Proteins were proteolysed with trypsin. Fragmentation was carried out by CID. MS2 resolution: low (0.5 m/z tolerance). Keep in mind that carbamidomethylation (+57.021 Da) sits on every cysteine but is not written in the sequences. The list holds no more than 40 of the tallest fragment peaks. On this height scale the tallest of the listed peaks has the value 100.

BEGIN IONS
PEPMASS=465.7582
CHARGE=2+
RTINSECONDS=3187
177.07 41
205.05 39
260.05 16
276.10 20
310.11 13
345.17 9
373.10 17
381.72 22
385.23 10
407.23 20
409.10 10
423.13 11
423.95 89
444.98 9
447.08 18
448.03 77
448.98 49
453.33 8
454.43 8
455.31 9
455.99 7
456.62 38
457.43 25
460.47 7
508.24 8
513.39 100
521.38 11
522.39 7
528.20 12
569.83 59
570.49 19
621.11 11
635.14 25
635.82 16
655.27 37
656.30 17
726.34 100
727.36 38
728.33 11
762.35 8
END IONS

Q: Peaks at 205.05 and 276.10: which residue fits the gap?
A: The residue matching the gap of 71.05 is alanine (A), residue mass 71.04.

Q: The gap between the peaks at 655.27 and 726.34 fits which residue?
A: With a residue mass of 71.04, alanine (A) matches the gap of 71.07.

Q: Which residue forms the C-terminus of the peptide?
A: Lysine, symbol K.

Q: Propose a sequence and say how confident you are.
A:
* GFAFVVYK, 99%

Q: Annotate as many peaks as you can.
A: 177.07 = a2, 205.05 = b2, 276.10 = b3, 310.11 = y2, 409.10 = y3, 423.13 = b4, 456.62 = precursor-H2O++, 508.24 = y4, 655.27 = y5, 656.30 = y5 M+1, 726.34 = y6, 727.36 = y6 M+1

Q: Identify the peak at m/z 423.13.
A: At m/z 423.13: b4, corresponding to the first 4 residues (GFAF), charge 1+.

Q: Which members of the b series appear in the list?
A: b2, b3 and b4.

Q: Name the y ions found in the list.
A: y2, y3, y4, y5 and y6.